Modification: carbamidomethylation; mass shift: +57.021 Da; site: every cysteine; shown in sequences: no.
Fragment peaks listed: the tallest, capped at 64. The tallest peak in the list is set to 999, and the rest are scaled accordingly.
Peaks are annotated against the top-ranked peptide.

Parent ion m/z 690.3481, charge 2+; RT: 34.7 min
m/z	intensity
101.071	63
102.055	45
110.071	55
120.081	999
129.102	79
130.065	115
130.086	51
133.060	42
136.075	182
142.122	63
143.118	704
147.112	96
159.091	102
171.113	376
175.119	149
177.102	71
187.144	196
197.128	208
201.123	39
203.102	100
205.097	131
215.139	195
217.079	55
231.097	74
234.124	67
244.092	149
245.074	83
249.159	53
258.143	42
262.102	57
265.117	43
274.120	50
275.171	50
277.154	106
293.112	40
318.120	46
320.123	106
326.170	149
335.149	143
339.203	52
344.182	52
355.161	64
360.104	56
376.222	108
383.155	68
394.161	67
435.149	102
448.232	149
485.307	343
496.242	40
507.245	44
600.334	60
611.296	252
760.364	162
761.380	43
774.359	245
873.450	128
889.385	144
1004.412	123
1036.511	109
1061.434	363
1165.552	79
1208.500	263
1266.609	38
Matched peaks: 147.112 = y1 +K, 275.171 = y2 +Q, 485.307 = y4 +PL, 600.334 = y5 +D, 760.364 = y6 +C, 873.450 = y7 +L, 1036.511 = y8 +Y, 1165.552 = y9 +E, 1266.609 = y10 +T, 215.139 = b2 +IT, 344.182 = b3 +E, 507.245 = b4 +Y, 129.102 = y1-H2O, 130.086 = y1-NH3, 258.143 = y2-NH3, 197.128 = b2-H2O, 326.170 = b3-H2O, 187.144 = a2, 339.203 = internal PLQ, 394.161 = internal TEY, 101.071 = imm(Q), 102.055 = imm(E), 136.075 = imm(Y)
Rank 1: ITEYLCDPLQK
Reliability: near certain
Other possibilities: n/a
Modifications: only the fixed ones
Formula: C61H98N14O20S
Matched intensity: 29%
Bonds covered: 9 of 10
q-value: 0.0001

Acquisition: Origin (species): Arabidopsis thaliana. Sample details: material: anthers; time: flower stage 12-15; genotype: wild type; extract: anti-FLAG immunoprecipitation. Enzymatic digestion was performed using trypsin. Peptides were fragmented with HCD and the spectra were recorded on LTQ.